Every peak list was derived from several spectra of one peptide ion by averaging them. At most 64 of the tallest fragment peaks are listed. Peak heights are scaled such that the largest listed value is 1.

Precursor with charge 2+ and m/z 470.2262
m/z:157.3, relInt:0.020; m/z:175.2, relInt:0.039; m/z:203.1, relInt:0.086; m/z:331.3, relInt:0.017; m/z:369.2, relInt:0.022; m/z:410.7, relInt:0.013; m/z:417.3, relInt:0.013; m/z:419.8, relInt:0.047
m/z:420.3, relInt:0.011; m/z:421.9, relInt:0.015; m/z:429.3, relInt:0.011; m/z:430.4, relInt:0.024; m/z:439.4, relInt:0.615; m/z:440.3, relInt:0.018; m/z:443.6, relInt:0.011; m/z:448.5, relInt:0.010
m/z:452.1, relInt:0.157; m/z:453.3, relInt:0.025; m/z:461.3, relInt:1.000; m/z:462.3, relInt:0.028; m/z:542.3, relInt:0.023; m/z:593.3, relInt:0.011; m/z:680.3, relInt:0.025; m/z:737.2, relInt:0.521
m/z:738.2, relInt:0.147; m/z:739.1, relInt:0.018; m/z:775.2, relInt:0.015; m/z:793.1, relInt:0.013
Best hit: TTGSM(+15.99)DALK, 0.99
Mods: oxidation on M5 | Molecular formula: C37H66N10O16S | Intensity explained: 63% | Bonds covered: 2 of 8 | Organism: Escherichia coli | Residues the ladder does not order: G3-K9
Labelled peaks:
m/z:157.3, relInt:0.020, annotation:?; m/z:175.2, relInt:0.039, annotation:a2; m/z:203.1, relInt:0.086, annotation:b2; m/z:331.3, relInt:0.017, annotation:?; m/z:369.2, relInt:0.022, annotation:y7++; m/z:410.7, relInt:0.013, annotation:?; m/z:417.3, relInt:0.013, annotation:?; m/z:419.8, relInt:0.047, annotation:y8++
m/z:420.3, relInt:0.011, annotation:?; m/z:421.9, relInt:0.015, annotation:?; m/z:429.3, relInt:0.011, annotation:?; m/z:430.4, relInt:0.024, annotation:?; m/z:439.4, relInt:0.615, annotation:?; m/z:440.3, relInt:0.018, annotation:?; m/z:443.6, relInt:0.011, annotation:?; m/z:448.5, relInt:0.010, annotation:?
m/z:452.1, relInt:0.157, annotation:?; m/z:453.3, relInt:0.025, annotation:?; m/z:461.3, relInt:1.000, annotation:parent-H2O++; m/z:462.3, relInt:0.028, annotation:?; m/z:542.3, relInt:0.023, annotation:?; m/z:593.3, relInt:0.011, annotation:?; m/z:680.3, relInt:0.025, annotation:?; m/z:737.2, relInt:0.521, annotation:y7
m/z:738.2, relInt:0.147, annotation:y7 M+1; m/z:739.1, relInt:0.018, annotation:?; m/z:775.2, relInt:0.015, annotation:?; m/z:793.1, relInt:0.013, annotation:?

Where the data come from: The biological material was derived from Escherichia coli. Fragmentation by CID. Low-resolution MS/MS; allow 0.5 m/z on fragment masses.